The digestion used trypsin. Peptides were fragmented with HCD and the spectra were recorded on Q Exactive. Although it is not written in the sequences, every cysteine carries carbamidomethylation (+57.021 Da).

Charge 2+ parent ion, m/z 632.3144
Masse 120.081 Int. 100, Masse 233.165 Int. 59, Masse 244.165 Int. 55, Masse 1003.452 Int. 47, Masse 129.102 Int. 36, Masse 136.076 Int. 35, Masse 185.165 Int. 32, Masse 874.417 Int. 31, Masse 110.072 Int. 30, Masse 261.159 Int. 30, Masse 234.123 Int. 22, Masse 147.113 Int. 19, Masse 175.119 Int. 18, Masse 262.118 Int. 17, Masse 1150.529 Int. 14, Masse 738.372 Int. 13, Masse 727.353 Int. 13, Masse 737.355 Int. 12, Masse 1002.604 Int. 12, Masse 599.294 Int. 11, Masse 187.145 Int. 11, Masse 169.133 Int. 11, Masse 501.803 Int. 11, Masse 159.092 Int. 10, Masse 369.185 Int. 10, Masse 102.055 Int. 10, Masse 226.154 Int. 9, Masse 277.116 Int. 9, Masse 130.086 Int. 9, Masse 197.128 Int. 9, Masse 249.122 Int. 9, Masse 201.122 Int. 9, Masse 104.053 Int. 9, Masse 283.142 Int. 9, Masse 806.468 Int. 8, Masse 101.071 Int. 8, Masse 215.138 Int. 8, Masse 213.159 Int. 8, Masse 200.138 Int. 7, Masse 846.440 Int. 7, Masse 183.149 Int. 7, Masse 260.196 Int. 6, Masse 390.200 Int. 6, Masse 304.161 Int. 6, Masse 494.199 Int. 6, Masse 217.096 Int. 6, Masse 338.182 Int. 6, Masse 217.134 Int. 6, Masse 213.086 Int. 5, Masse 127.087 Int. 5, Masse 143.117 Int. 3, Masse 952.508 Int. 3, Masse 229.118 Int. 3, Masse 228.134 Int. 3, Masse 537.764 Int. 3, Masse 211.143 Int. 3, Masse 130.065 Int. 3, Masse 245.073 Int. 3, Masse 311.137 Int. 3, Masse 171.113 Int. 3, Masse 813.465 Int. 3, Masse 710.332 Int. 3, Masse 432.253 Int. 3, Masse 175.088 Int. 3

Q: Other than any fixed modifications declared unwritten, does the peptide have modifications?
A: No modification to report.

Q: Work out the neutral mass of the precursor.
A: Computed: 1262.614 Da. Method: (m/z − 1.00728) × 2.

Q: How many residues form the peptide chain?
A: Length: 9 residues.

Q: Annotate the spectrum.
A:
101.071,immonium Q
102.055,immonium E
120.081,immonium F
136.076,immonium Y
175.119,y1
233.165,a2
234.123,int NF-CO
249.122,int FE-CO
261.159,b2
262.118,int NF
277.116,int FE
283.142,int FY-CO
311.137,int FY
338.182,y2
390.200,b3
599.294,y4
710.332,y5-NH3
727.353,y5
874.417,y6
1003.452,y7
1150.529,y8

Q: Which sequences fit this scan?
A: IFEFQNFYR (almost certain)

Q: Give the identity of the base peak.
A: The peak at m/z 120.081 is assigned to immonium F, which represents the immonium ion of phenylalanine.

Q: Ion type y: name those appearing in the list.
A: y1, y2, y4, y5, y6, y7 and y8.

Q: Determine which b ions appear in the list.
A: b2 and b3.